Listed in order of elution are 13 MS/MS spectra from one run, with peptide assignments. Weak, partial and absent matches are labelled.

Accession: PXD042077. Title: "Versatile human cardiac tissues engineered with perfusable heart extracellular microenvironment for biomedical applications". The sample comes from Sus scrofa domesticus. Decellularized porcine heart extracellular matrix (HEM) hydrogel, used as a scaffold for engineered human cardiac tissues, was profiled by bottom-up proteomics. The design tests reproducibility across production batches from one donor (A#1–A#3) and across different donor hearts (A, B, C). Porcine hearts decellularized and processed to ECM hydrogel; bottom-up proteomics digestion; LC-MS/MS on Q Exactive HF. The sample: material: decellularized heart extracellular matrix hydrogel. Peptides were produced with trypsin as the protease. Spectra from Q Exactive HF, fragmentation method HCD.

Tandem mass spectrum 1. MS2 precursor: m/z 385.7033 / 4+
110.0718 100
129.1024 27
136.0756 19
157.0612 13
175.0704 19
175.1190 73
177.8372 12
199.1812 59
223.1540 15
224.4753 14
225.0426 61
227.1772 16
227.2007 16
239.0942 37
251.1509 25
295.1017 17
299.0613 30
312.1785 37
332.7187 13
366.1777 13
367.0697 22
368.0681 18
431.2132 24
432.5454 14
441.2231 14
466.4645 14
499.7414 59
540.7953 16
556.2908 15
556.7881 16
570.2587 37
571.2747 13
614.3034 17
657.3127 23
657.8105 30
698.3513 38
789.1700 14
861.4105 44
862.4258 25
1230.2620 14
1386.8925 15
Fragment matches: 175.1190 [y1 +R]; 312.1785 [y2 +H]; 441.2231 [y3 +E]; 570.2587 [y4 +E]; 698.3513 [y5 +K]; 861.4105 [y6 +Y]; 431.2132 [y6(2+)]; 499.7414 [y7(2+) +H]; 556.2908 [y8(2+) +I]; 657.3127 [y10(2+) +SD]; 227.1772 [b2 +LI]; 199.1812 [a2]; 223.1540 [internal-IH-28]; 251.1509 [internal-IH]; 366.1777 [internal-DIH]; 110.0718 [imm. H]; 136.0756 [imm. Y]; 556.7881 [y8(2+)+i]; 657.8105 [y10(2+)+i]
Suggested sequence: LISDIHYKEEHR (confidence 99%)
Mass error: -0.0 ppm
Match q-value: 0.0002

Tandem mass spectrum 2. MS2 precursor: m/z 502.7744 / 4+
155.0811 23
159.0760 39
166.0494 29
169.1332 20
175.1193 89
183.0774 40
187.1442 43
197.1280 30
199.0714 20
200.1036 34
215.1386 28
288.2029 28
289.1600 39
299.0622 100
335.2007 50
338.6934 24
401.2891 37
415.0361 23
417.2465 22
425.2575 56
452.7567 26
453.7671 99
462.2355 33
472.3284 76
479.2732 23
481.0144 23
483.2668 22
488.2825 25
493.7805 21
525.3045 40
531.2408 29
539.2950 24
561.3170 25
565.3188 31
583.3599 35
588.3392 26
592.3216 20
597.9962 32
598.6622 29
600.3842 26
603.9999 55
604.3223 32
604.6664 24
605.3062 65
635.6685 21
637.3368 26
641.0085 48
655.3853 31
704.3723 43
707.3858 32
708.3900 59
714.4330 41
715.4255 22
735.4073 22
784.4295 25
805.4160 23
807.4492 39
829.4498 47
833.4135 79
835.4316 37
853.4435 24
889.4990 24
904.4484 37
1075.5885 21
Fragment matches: 175.1193 [y1 +R]; 425.2575 [y8(2+)]; 453.7671 [y9(2+) +G]; 335.2007 [y10(3+) +P]; 588.3392 [y12(2+) +AT]; 605.3062 [b5]; 704.3723 [b6 +V]; 833.4135 [b7 +E]; 904.4484 [b8 +A]; 565.3188 [y5-17]; 889.4990 [y9-17]; 493.7805 [y10-17(2+)]; 159.0760 [a2]; 805.4160 [a7]
Suggested sequence: ADRYVVEATPGPGLGPRPR (confidence 90%)
Mass error: +1.7 ppm
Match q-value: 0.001

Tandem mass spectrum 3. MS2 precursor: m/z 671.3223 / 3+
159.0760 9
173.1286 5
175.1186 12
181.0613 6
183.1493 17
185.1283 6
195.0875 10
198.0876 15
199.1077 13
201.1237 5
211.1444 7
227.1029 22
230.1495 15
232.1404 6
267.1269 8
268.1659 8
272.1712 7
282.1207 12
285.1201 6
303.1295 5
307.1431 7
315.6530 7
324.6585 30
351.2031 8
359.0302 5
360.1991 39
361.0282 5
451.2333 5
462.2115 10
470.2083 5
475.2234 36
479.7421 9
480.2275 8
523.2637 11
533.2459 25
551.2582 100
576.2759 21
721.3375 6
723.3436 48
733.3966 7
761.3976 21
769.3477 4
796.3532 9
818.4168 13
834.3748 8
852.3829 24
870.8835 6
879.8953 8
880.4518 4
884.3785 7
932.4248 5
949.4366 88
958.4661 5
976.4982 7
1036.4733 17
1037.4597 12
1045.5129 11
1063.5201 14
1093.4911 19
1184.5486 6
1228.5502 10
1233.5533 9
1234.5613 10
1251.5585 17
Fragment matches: 175.1186 [y1 +R]; 232.1404 [y2 +G]; 360.1991 [y3 +Q]; 475.2234 [y4 +D]; 576.2759 [y5 +T]; 723.3436 [y6 +F]; 852.3829 [y7 +E]; 949.4366 [y8 +P]; 1036.4733 [y9 +S]; 1093.4911 [y10 +G]; 1251.5585 [y12 +GT]; 195.0875 [b2 +HG]; 282.1207 [b3 +S]; 480.2275 [b5 +PT]; 551.2582 [b6 +A]; 324.6585 [b7(2+) +P]; 761.3976 [b8 +I]; 818.4168 [b9 +G]; 976.4982 [b11 +TG]; 1063.5201 [b12 +S]; 834.3748 [y7-18]; 932.4248 [y8-17]; 1233.5533 [y12-18]; 462.2115 [b5-18]; 533.2459 [b6-18]; 267.1269 [b6-18(2+)]; 315.6530 [b7-18(2+)]; 451.2333 [b10-18(2+)]; 958.4661 [b11-18]; 479.7421 [b11-18(2+)]; 1045.5129 [b12-18]; 523.2637 [b12-18(2+)]; 733.3966 [a8]; 159.0760 [internal-GT]; 183.1493 [internal-PI-28]; 199.1077 [internal-PT]; 211.1444 [internal-PI]; 227.1029 [internal-PE]; 268.1659 [internal-PIG]; 303.1295 [internal-GTGS]; 1234.5613 [y12-18+i]
Suggested sequence: HGSPTAPIGTGSPEFTDQGR (confidence 99%)
Mass error: +2.8 ppm
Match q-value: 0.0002

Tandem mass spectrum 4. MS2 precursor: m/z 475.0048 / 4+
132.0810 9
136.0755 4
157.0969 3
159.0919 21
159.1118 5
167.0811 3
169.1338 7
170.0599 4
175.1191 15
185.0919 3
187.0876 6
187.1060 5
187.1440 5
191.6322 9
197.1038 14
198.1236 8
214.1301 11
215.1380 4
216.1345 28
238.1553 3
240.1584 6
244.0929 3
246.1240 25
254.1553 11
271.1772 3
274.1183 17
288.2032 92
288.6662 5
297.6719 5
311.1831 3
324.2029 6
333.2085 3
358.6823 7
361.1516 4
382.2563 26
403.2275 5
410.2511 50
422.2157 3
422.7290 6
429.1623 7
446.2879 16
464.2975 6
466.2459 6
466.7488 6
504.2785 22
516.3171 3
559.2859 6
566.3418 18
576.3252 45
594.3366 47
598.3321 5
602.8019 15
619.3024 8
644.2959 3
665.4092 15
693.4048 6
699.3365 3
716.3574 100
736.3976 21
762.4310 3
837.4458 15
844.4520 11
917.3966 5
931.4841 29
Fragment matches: 175.1191 [y1 +R]; 288.2032 [y2 +L]; 403.2275 [y3 +D]; 504.2785 [y4 +T]; 619.3024 [y5 +D]; 716.3574 [y6 +P]; 358.6823 [y6(2+)]; 844.4520 [y7 +K]; 422.7290 [y7(2+)]; 931.4841 [y8 +S]; 466.2459 [y8(2+)]; 559.2859 [y9(2+) +W]; 602.8019 [y10(2+) +S]; 214.1301 [b2 +GR]; 311.1831 [b3 +P]; 410.2511 [b4 +V]; 254.1553 [b5(2+) +P]; 594.3366 [b6 +S]; 297.6719 [b6(2+)]; 693.4048 [b7 +V]; 271.1772 [y2-17]; 699.3365 [y6-17]; 197.1038 [b2-17]; 576.3252 [b6-18]; 288.6662 [b6-18(2+)]; 762.4310 [b8-18]; 382.2563 [a4]; 566.3418 [a6]; 665.4092 [a7]; 157.0969 [internal-PS-28]; 159.1118 [internal-SV-28]; 167.0811 [internal-PS-18]; 185.0919 [internal-PS]; 187.1060 [internal-SV]; 198.1236 [internal-SK-18]; 216.1345 [internal-SK]; 246.1240 [internal-SW-28]; 274.1183 [internal-SW]; 361.1516 [internal-SWS]; 429.1623 [internal-PDTD]; 159.0919 [imm. W]; 466.7488 [y8(2+)+i]
Suggested sequence: GRPVPSVSWSKPDTDLR (confidence 99%)
Mass error: +2.5 ppm
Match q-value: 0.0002

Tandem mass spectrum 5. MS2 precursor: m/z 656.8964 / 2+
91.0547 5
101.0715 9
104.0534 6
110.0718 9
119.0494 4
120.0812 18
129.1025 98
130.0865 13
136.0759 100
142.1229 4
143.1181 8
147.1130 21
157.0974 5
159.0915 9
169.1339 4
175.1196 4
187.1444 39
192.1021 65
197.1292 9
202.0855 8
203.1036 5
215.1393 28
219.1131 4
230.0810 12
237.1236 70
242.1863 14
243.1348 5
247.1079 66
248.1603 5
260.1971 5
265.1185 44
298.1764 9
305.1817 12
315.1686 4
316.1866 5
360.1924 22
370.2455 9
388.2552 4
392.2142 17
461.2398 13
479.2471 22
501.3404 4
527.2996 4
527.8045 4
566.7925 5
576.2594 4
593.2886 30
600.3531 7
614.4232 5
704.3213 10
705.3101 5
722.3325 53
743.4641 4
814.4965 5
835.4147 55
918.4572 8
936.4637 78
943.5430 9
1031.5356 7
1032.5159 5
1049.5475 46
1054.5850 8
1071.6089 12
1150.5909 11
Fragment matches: 147.1130 [y1 +K]; 260.1971 [y2 +L]; 388.2552 [y3 +Q]; 501.3404 [y4 +L]; 614.4232 [y5 +L]; 743.4641 [y6 +E]; 814.4965 [y7 +A]; 943.5430 [y8 +E]; 1071.6089 [y9 +Q]; 600.3531 [y10(2+) +K]; 242.1863 [b2 +LK]; 370.2455 [b3 +Q]; 527.2996 [b9(2+)]; 129.1025 [y1-18]; 130.0865 [y1-17]; 1054.5850 [y9-17]; 101.0715 [imm. Q]; 527.8045 [b9(2+)+i]
Suggested sequence: LKQEAELLQLK (confidence 90%)
Mass error: +1.6 ppm
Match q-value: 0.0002
Probable co-eluting peptide: YTLTLENSSGTK (2+, m/z 657.33): 248.1603 [y2]; 265.1185 [b2]; 305.1817 [y3]; 392.2142 [y4]; 479.2471 [b4]; 593.2886 [y6]; 722.3325 [y7]; 835.4147 [b7]; 936.4637 [y9]; 1049.5475 [y10]; 1150.5909 [y11]

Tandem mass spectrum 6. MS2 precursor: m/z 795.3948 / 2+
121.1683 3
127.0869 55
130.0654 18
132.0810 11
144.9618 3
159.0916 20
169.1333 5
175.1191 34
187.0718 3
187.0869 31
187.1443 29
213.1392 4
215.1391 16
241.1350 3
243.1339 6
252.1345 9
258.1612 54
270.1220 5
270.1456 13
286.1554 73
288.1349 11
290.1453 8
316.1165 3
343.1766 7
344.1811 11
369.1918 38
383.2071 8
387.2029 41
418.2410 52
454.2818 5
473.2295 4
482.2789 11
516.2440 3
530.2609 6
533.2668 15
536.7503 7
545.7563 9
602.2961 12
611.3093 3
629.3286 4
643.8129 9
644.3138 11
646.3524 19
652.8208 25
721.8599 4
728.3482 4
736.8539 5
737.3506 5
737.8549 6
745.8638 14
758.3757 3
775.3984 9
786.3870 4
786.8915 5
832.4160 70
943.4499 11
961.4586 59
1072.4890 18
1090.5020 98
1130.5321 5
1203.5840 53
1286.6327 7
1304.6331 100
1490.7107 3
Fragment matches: 175.1191 [y1 +R]; 290.1453 [y2 +D]; 418.2410 [y3 +K]; 533.2668 [y4 +D]; 646.3524 [y5 +L]; 775.3984 [y6 +E]; 832.4160 [y7 +G]; 961.4586 [y8 +E]; 1090.5020 [y9 +E]; 545.7563 [y9(2+)]; 1203.5840 [y10 +I]; 602.2961 [y10(2+)]; 1304.6331 [y11 +T]; 652.8208 [y11(2+)]; 1490.7107 [y12 +W]; 745.8638 [y12(2+)]; 286.1554 [b2 +VW]; 387.2029 [b3 +T]; 629.3286 [b5 +IE]; 758.3757 [b6 +E]; 516.2440 [y4-17]; 943.4499 [y8-18]; 1072.4890 [y9-18]; 536.7503 [y9-18(2+)]; 1286.6327 [y11-18]; 643.8129 [y11-18(2+)]; 736.8539 [y12-18(2+)]; 737.3506 [y12-17(2+)]; 369.1918 [b3-18]; 482.2789 [b4-18]; 258.1612 [a2]; 786.3870 [parent-18(2+)]; 187.0718 [internal-EG]; 187.1443 [internal-TI-28]; 215.1391 [internal-TI]; 243.1339 [internal-IE]; 270.1220 [internal-WT-18]; 288.1349 [internal-WT]; 316.1165 [internal-EEG]; 344.1811 [internal-TIE]; 530.2609 [internal-WTIE]; 159.0916 [imm. W]; 644.3138 [y11-18(2+)+i]; 737.8549 [y12-17(2+)+i]; 786.8915 [parent-18(2+)+i]
Suggested sequence: VWTIEEGELDKDR (confidence 99%)
Mass error: +1.1 ppm
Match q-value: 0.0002

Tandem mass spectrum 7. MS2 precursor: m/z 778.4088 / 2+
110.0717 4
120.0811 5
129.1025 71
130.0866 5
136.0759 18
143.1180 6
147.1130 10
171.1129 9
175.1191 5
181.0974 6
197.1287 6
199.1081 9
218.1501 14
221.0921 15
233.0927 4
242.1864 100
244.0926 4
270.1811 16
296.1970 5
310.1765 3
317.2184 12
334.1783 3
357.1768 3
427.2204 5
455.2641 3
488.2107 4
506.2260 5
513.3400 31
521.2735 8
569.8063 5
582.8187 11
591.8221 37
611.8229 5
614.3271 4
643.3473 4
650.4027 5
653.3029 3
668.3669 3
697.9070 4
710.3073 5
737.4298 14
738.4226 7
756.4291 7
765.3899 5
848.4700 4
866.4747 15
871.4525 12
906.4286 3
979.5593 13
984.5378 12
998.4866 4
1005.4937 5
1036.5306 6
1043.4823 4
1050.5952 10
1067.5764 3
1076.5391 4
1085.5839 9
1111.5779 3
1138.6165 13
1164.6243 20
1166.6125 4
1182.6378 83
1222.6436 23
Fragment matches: 147.1130 [y1 +K]; 218.1501 [y2 +A]; 317.2184 [y3 +V]; 513.3400 [y5 +PV]; 650.4027 [y6 +H]; 737.4298 [y7 +S]; 866.4747 [y8 +E]; 979.5593 [y9 +L]; 1050.5952 [y10 +A]; 1222.6436 [y12 +GD]; 611.8229 [y12(2+)]; 668.3669 [y13(2+) +I]; 221.0921 [b2 +YG]; 334.1783 [b3 +I]; 506.2260 [b5 +GD]; 906.4286 [b9]; 1043.4823 [b10 +H]; 129.1025 [y1-18]; 130.0866 [y1-17]; 848.4700 [y8-18]; 488.2107 [b5-18]; 244.0926 [internal-GDA]; 270.1811 [internal-VVA]; 296.1970 [internal-PVV]; 357.1768 [internal-IGDA]; 110.0717 [imm. H]; 136.0759 [imm. Y]
Suggested sequence: YGIGDALESHPVVAK (confidence 99%)
Mass error: -0.7 ppm
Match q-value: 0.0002

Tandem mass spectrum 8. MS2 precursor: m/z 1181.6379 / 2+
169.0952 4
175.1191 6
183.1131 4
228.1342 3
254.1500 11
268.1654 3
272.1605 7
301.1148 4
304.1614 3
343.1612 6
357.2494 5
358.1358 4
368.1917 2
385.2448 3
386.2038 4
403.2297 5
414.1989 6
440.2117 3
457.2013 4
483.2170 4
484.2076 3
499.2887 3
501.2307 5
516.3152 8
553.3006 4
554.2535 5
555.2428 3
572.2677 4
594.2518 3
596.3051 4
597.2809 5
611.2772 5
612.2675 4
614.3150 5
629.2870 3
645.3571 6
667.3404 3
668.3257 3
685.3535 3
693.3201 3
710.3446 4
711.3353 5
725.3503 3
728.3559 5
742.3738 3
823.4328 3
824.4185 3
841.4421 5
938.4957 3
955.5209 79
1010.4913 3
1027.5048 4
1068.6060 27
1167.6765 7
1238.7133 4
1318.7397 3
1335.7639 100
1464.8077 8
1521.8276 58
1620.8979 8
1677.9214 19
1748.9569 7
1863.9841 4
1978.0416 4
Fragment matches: 175.1191 [y1 +R]; 304.1614 [y2 +E]; 403.2297 [y3 +V]; 516.3152 [y4 +I]; 645.3571 [y5 +E]; 955.5209 [y8 +PNV]; 1068.6060 [y9 +I]; 1167.6765 [y10 +V]; 1238.7133 [y11 +A]; 1335.7639 [y12 +P]; 1464.8077 [y13 +E]; 1521.8276 [y14 +G]; 1620.8979 [y15 +V]; 1677.9214 [y16 +G]; 1748.9569 [y17 +A]; 1863.9841 [y18 +D]; 1978.0416 [y19 +N]; 272.1605 [b3 +ISA]; 385.2448 [b4 +I]; 499.2887 [b5 +N]; 614.3150 [b6 +D]; 685.3535 [b7 +A]; 742.3738 [b8 +G]; 841.4421 [b9 +V]; 1027.5048 [b11 +GE]; 386.2038 [y3-17]; 938.4957 [y8-17]; 1318.7397 [y12-17]; 183.1131 [b2-18]; 254.1500 [b3-18]; 596.3051 [b6-18]; 667.3404 [b7-18]; 668.3257 [b7-17]; 725.3503 [b8-17]; 823.4328 [b9-18]; 824.4185 [b9-17]; 357.2494 [a4]; 228.1342 [internal-IN]; 268.1654 [internal-PAV]; 301.1148 [internal-NDA]; 343.1612 [internal-IND]; 358.1358 [internal-NDAG]; 414.1989 [internal-AIND]; 440.2117 [internal-PNVE]; 553.3006 [internal-PNVEI]
Suggested sequence: ISAINDAGVGEPAVIPNVEIVER (confidence 99%)
Mass error: +3.1 ppm
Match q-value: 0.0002

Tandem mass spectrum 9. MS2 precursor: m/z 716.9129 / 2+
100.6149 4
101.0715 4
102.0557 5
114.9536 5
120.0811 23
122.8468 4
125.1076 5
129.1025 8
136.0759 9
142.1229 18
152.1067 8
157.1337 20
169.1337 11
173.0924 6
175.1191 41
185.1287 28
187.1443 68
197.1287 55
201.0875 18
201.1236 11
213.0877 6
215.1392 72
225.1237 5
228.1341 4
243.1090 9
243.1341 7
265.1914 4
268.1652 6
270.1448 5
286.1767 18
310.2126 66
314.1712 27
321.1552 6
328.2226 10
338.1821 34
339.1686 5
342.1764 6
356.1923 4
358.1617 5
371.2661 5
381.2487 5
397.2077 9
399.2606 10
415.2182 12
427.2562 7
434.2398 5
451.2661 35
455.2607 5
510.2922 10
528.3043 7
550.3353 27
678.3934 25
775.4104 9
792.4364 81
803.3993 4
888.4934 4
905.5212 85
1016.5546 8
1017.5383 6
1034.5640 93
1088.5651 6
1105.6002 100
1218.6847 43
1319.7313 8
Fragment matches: 175.1191 [y1 +R]; 338.1821 [y2 +Y]; 451.2661 [y3 +L]; 550.3353 [y4 +V]; 678.3934 [y5 +Q]; 792.4364 [y6 +N]; 905.5212 [y7 +L]; 1034.5640 [y8 +E]; 1105.6002 [y9 +A]; 1218.6847 [y10 +L]; 1319.7313 [y11 +T]; 215.1392 [b2 +LT]; 328.2226 [b3 +L]; 399.2606 [b4 +A]; 528.3043 [b5 +E]; 321.1552 [y2-17]; 434.2398 [y3-17]; 775.4104 [y6-17]; 888.4934 [y7-17]; 1016.5546 [y8-18]; 1017.5383 [y8-17]; 1088.5651 [y9-17]; 197.1287 [b2-18]; 310.2126 [b3-18]; 381.2487 [b4-18]; 510.2922 [b5-18]; 187.1443 [a2]; 371.2661 [a4]; 157.1337 [internal-LA-28]; 173.0924 [internal-AE-28]; 185.1287 [internal-LA]; 201.0875 [internal-AE]; 225.1237 [internal-EL-18]; 228.1341 [internal-LN]; 243.1090 [internal-NQ]; 243.1341 [internal-EL]; 268.1652 [internal-TLA-18]; 286.1767 [internal-TLA]; 314.1712 [internal-LAE]; 342.1764 [internal-NQV]; 356.1923 [internal-LNQ]; 415.2182 [internal-TLAE]; 427.2562 [internal-LAEL]; 455.2607 [internal-LNQV]; 101.0715 [imm. Q]; 102.0557 [imm. E]; 136.0759 [imm. Y]
Suggested sequence: LTLAELNQVLYR (confidence 99%)
Mass error: +1.9 ppm
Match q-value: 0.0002

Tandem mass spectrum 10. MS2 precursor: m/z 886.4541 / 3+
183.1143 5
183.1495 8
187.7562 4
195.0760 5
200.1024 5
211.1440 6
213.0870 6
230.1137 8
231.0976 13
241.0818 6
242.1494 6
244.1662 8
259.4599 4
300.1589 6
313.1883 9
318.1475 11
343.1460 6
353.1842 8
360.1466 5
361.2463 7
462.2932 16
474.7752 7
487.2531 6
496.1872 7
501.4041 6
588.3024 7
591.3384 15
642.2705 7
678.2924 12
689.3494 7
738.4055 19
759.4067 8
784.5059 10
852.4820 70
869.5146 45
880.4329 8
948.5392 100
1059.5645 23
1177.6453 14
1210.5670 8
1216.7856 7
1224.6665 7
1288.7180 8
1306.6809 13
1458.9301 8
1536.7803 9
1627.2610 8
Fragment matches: 361.2463 [y3 +TLK]; 462.2932 [y4 +T]; 591.3384 [y5 +E]; 738.4055 [y6 +F]; 948.5392 [y8 +PL]; 474.7752 [y8(2+)]; 1177.6453 [y10 +TQ]; 1306.6809 [y11 +E]; 1536.7803 [y13 +TE]; 496.1872 [b4]; 880.4329 [b8]; 1059.5645 [y9-17]; 318.1475 [b3-18]; 678.2924 [b6-18]; 183.1495 [internal-PL-28]; 200.1024 [internal-AQ]; 211.1440 [internal-PL]; 213.0870 [internal-TE-18]; 230.1137 [internal-TQ]; 231.0976 [internal-TE]; 242.1494 [internal-QL]; 313.1883 [internal-IAQ]; 487.2531 [internal-PLFE]; 588.3024 [internal-PLFET]; 689.3494 [internal-PLFETT]
Suggested sequence: STFC(+57.02)SIIAQLTEETQPLFETTLK (confidence 90%)
Mass error: +3.7 ppm
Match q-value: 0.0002
Organism: Sus scrofa

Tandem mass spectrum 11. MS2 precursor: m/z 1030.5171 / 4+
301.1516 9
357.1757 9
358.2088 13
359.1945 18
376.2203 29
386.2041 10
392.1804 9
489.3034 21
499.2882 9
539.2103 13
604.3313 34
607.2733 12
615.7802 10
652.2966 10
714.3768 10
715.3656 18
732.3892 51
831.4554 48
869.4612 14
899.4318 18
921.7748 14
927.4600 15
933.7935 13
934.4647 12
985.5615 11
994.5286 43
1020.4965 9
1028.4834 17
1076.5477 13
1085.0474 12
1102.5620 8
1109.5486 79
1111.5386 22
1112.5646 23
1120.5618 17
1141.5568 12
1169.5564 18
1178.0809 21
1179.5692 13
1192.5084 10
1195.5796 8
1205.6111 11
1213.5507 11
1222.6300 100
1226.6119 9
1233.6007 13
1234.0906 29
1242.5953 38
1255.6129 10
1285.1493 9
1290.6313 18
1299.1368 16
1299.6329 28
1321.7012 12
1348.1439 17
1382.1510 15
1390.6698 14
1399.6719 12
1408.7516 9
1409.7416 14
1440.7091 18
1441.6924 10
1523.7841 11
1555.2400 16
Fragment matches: 376.2203 [y3 +QTK]; 489.3034 [y4 +I]; 604.3313 [y5 +D]; 732.3892 [y6 +Q]; 831.4554 [y7 +V]; 994.5286 [y8 +Y]; 1109.5486 [y9 +D]; 1222.6300 [y10 +I]; 1321.7012 [y11 +V]; 1408.7516 [y12 +S]; 615.7802 [b11(2+)]; 1085.0474 [b19(2+)]; 1120.5618 [b20(2+) +A]; 1178.0809 [b21(2+) +D]; 1242.5953 [b22(2+) +E]; 1299.1368 [b23(2+) +I]; 1399.6719 [b25(2+) +NS]; 358.2088 [y3-18]; 359.1945 [y3-17]; 714.3768 [y6-18]; 715.3656 [y6-17]; 1205.6111 [y10-17]; 1213.5507 [b11-17]; 607.2733 [b11-17(2+)]; 1169.5564 [b21-17(2+)]; 1233.6007 [b22-18(2+)]; 1234.0906 [b22-17(2+)]; 1290.6313 [b23-17(2+)]; 1390.6698 [b25-18(2+)]; 1440.7091 [b26-17(2+)]; 301.1516 [internal-NSV]; 357.1757 [internal-EIN]; 392.1804 [internal-IDY]; 1299.6329 [b23(2+)+i]
Suggested sequence: QTENTLKEGNDILEEANRLADEINSVIDYVQDIQTK (confidence 90%)
Mass error: +2.5 ppm
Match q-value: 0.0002

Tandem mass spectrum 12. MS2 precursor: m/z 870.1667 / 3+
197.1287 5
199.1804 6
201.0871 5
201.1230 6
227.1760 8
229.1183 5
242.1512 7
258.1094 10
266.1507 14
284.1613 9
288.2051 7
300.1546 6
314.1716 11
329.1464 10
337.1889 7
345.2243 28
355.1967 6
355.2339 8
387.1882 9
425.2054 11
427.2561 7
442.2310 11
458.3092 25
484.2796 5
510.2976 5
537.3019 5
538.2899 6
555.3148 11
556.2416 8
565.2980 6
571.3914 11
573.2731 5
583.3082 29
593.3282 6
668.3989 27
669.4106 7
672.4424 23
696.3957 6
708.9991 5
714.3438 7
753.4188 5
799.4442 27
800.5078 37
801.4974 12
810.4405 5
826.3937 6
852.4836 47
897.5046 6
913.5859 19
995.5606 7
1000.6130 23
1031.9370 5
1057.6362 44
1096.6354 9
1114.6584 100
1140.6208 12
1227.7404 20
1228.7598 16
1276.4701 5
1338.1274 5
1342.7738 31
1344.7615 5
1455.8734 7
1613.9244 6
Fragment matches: 288.2051 [y2 +LR]; 345.2243 [y3 +G]; 458.3092 [y4 +L]; 571.3914 [y5 +I]; 672.4424 [y6 +T]; 800.5078 [y7 +Q]; 913.5859 [y8 +L]; 1000.6130 [y9 +S]; 1057.6362 [y10 +G]; 1114.6584 [y11 +G]; 1227.7404 [y12 +L]; 1342.7738 [y13 +D]; 1455.8734 [y14 +L]; 1613.9244 [y16 +SA]; 227.1760 [b2 +LL]; 355.2339 [b3 +Q]; 484.2796 [b4 +E]; 555.3148 [b5 +A]; 668.3989 [b6 +L]; 799.4442 [b7 +M]; 995.5606 [b9 +PV]; 1096.6354 [y11-18]; 537.3019 [b5-18]; 538.2899 [b5-17]; 199.1804 [a2]; 197.1287 [internal-PV]; 201.0871 [internal-EA]; 201.1230 [internal-SL]; 229.1183 [internal-LD]; 242.1512 [internal-LQ]; 258.1094 [internal-QE]; 266.1507 [internal-PVS-18]; 284.1613 [internal-PVS]; 300.1546 [internal-ALD]; 314.1716 [internal-EAL]; 329.1464 [internal-QEA]; 355.1967 [internal-PVSA]; 387.1882 [internal-SALD]; 442.2310 [internal-LQEA]; 583.3082 [internal-PVSALD]
Suggested sequence: LLQEALMPVSALDLGGSLQTILGLR (confidence 99%)
Mass error: +4.3 ppm
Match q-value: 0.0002

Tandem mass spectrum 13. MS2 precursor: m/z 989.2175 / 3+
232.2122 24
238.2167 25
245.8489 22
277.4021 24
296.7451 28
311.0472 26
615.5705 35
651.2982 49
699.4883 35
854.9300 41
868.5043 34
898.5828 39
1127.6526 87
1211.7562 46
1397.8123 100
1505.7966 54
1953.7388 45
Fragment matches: 699.4883 [y6]; 898.5828 [y8 +AQ]; 1211.7562 [y11 +LEA]; 1397.8123 [y13 +GE]
Suggested sequence: GTGPSEALATLLQETVGELEAAQALVLKR (confidence 60%); else another sequence or form (confidence 40%)